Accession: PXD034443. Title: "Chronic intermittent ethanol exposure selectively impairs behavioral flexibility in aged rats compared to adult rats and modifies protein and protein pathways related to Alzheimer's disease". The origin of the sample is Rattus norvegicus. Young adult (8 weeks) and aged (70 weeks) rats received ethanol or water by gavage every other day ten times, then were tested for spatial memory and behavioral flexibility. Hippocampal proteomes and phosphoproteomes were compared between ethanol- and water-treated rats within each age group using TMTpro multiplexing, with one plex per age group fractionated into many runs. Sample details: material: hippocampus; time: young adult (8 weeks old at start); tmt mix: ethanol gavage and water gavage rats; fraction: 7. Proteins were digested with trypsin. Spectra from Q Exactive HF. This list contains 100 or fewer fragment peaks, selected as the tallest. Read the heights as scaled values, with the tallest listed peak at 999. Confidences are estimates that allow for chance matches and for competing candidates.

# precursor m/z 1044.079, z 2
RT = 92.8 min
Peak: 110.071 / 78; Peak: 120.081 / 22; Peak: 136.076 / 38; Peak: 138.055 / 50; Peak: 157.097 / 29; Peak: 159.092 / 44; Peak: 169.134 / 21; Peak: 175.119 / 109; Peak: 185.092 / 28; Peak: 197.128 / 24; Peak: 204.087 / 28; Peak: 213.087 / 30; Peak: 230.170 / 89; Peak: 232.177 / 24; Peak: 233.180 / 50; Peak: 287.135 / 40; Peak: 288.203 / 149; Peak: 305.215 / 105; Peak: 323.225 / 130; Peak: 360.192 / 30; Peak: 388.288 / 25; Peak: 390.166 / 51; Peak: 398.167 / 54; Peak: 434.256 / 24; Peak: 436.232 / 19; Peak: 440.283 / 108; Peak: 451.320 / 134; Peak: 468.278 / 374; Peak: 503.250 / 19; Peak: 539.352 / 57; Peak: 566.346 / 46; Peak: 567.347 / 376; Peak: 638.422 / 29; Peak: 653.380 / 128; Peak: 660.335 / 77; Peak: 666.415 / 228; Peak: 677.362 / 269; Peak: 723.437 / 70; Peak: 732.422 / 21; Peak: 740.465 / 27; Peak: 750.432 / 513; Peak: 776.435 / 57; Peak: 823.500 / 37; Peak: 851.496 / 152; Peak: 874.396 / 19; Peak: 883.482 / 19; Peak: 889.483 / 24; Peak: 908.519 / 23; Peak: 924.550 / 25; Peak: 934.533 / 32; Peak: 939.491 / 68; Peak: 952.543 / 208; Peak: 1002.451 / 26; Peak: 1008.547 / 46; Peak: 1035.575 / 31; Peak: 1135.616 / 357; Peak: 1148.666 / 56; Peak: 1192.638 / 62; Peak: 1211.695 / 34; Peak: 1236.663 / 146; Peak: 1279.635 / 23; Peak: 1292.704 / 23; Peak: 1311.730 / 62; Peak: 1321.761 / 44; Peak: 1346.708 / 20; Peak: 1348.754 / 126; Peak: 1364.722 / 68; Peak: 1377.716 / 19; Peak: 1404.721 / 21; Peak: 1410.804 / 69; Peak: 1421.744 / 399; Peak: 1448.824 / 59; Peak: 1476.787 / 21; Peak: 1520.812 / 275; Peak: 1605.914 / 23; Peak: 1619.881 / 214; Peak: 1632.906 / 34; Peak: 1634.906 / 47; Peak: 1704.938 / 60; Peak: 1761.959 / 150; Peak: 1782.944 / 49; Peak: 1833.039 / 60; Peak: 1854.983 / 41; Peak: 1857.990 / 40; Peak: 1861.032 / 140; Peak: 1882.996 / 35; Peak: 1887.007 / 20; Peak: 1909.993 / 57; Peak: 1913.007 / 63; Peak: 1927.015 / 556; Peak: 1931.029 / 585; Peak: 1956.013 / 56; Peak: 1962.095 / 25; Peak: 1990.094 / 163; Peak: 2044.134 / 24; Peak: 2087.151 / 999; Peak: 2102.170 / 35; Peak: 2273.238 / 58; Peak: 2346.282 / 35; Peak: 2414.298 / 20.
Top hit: [TMTpro]-YVVGQTPVYVPYEIR (99%)
Modified residues: a TMTpro tag on the N-terminus; Molecular formula: C93[13C]7H152N20[15N]2O26; Backbone bonds with an ion: 11 of 14; From protein: Neurofascin (Nfasc, P97685); Protein positions: 786-800; Precursor neutral mass: 2086.143 Da; Order not shown by the fragments: P7-V8, P11-E13
Identified fragments: 136.076 immonium Y | 157.097 int(VG) | 169.134 int(PV-CO) | 175.119 y1 | 197.128 int(PV) | 287.135 int(GQT) | 288.203 y2 | 305.215 cleaved tag | 360.192 int(PVY) | 390.166 int(PYE) | 440.283 a1 | 468.278 b1 | 503.250 int(PYEI) | 539.352 a2 | 567.347 b2 | 638.422 a3 | 660.335 y5-NH3 | 666.415 b3 | 677.362 y5 | 723.437 b4 | 776.435 y6 | 823.500 a5 | 851.496 b5 | 924.550 a6 | 934.533 b6-H2O | 939.491 y7 | 952.543 b6 | 1035.575 precursor-NH3++ | 1135.616 y9 | 1148.666 b8 | 1236.663 y10 | 1311.730 b9 | 1346.708 y11-H2O | 1364.722 y11 | 1404.721 y12-NH3 | 1410.804 b10 | 1421.744 y12 | 1520.812 y13 | 1619.881 y14 | 1782.944 b13-NH3 | 2087.151 precursor